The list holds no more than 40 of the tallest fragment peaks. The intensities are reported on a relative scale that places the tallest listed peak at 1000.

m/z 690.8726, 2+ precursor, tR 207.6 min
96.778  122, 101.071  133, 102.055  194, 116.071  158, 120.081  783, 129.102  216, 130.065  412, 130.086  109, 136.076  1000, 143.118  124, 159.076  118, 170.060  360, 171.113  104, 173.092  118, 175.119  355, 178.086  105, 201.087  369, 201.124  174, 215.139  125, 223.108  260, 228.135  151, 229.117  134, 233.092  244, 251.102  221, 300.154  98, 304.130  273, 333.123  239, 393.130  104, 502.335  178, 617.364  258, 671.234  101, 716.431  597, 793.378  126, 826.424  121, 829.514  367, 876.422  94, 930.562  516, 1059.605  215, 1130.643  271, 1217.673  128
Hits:
* YSAETIVDTILR [firm, 99%]
Mods: none
Chemical formula: C61H101N15O21
Calculated monoisotopic mass: 1379.7296 Da
Mass error: +0.7 ppm
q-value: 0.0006
Explained peaks: 102.055 [immonium E], 136.076 [immonium Y], 159.076 [internal-SA], 173.092 [internal-AE-CO], 175.119 [y1], 201.087 [internal-AE], 215.139 [internal-TI], 223.108 [a2], 233.092 [b2-H2O], 251.102 [b2], 304.130 [b3-H2O], 502.335 [y4], 617.364 [y5], 716.431 [y6], 829.514 [y7], 930.562 [y8], 1059.605 [y9], 1130.643 [y10], 1217.673 [y11]

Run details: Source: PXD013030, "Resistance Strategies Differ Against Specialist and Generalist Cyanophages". Conditions of this sample: organism: Synechococcus; treatment: cyanophage infection. Proteolytic enzyme: trypsin. Spectra from Q Exactive, fragmentation method HCD.